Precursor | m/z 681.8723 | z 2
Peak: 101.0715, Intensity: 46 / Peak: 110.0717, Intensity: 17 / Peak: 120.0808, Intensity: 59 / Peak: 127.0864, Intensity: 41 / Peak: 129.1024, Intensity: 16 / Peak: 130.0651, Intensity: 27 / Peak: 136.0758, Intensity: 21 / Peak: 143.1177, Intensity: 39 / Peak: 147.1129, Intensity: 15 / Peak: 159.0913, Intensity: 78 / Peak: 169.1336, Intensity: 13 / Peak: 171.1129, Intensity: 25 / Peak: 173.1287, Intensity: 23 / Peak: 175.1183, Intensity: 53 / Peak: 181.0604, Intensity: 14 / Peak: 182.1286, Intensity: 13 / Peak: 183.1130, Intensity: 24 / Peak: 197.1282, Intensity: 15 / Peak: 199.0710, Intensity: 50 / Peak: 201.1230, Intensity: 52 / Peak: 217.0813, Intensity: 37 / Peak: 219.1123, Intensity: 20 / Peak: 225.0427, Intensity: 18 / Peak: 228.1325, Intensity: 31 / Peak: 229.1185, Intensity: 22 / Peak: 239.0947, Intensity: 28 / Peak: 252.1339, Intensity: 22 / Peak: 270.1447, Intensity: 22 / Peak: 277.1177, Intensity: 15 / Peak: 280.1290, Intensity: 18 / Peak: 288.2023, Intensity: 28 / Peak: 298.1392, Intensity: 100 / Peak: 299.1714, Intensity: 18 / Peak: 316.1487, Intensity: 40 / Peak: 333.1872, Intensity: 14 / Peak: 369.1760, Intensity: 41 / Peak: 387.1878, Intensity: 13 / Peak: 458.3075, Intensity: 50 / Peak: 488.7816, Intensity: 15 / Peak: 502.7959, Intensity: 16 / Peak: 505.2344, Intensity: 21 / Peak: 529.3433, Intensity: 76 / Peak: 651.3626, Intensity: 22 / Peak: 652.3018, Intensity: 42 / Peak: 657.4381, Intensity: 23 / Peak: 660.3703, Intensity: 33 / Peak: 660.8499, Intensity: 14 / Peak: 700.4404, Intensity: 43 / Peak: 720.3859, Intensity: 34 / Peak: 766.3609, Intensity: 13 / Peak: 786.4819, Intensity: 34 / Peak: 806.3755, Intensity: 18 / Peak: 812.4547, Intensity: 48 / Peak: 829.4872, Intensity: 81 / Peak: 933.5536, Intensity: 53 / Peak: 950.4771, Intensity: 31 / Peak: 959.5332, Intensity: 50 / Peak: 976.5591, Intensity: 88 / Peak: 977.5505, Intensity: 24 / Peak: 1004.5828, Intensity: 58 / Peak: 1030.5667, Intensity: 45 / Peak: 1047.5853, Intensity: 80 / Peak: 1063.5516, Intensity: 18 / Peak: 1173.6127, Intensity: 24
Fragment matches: 175.1183 [y1 +R], 288.2023 [y2 +L], 458.3075 [y4 +GI], 529.3433 [y5 +A], 700.4404 [y6 +K(carb)], 829.4872 [y7 +E], 976.5591 [y8 +F], 488.7816 [y8++], 1047.5853 [y9 +A], 217.0813 [b2 +ES], 316.1487 [b3 +V], 387.1878 [b4 +A], 812.4547 [y7-NH3], 959.5332 [y8-NH3], 1030.5667 [y9-NH3], 199.0710 [b2-H2O], 298.1392 [b3-H2O], 369.1760 [b4-H2O], 143.1177 [int VA-CO], 171.1129 [int VA], 219.1123 [int AF], 277.1177 [int FE], 120.0808 [imm F]
Best match: ESVAFEK(carb)AGILR, probability 0.90
Modifications: carbamylation on K7 | Theoretical neutral mass: 1361.7303 Da | Error: -0.2 ppm | Cleavages seen: 9 of 11 | Order not fixed by the main ion series: E1-S2, G9-I10

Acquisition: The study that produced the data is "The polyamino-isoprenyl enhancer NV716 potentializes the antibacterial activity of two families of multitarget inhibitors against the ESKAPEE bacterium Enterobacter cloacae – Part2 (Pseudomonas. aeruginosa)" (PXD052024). Organism: Pseudomonas aeruginosa BWHPSA046. The sample: strain: PAO1; material: total cell lysate; extract: streptavidin enrichment of desthiobiotin-clicked proteins. Proteins were subjected to digestion with trypsin. Instrument of acquisition: Q Exactive Plus. These are deconvoluted peaks, so an ion of higher charge, the precursor included, can appear at its 1+ m/z.